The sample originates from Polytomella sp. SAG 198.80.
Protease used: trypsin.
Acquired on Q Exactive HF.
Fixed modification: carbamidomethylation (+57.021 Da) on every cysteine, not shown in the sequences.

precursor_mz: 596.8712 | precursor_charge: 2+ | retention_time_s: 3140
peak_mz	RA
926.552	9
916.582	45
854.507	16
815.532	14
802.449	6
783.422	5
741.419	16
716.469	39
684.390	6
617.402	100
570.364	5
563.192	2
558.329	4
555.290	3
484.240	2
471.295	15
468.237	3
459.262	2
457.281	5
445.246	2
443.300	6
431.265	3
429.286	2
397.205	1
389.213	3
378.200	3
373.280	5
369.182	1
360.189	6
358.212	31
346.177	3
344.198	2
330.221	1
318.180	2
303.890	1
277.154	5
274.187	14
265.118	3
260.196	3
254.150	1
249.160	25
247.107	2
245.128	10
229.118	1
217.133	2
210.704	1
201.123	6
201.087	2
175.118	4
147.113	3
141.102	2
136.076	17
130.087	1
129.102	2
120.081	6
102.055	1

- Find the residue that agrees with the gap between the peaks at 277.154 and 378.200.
  Subtraction gives 101.046, which matches the residue mass of threonine (T) (101.048).

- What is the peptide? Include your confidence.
  LYTVVPFLIK 99%

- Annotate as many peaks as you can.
  immonium F 120.081, y1-H2O 129.102, y1-NH3 130.087, immonium Y 136.076, y1 147.113, int(TV) 201.123, int(PF-CO) 217.133, int(PF) 245.128, int(YT-H2O) 247.107, a2 249.160, y2 260.196, int(YT) 265.118, b2 277.154, int(VPF) 344.198, int(PFL) 358.212, b3-H2O 360.189, y3 373.280, b3 378.200, int(VPFL) 457.281, b4-H2O 459.262, int(PFLI) 471.295, b5-H2O 558.329, y5 617.402, y6 716.469, b7-H2O 802.449, y7 815.532, y8 916.582

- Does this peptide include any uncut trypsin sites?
  It has none.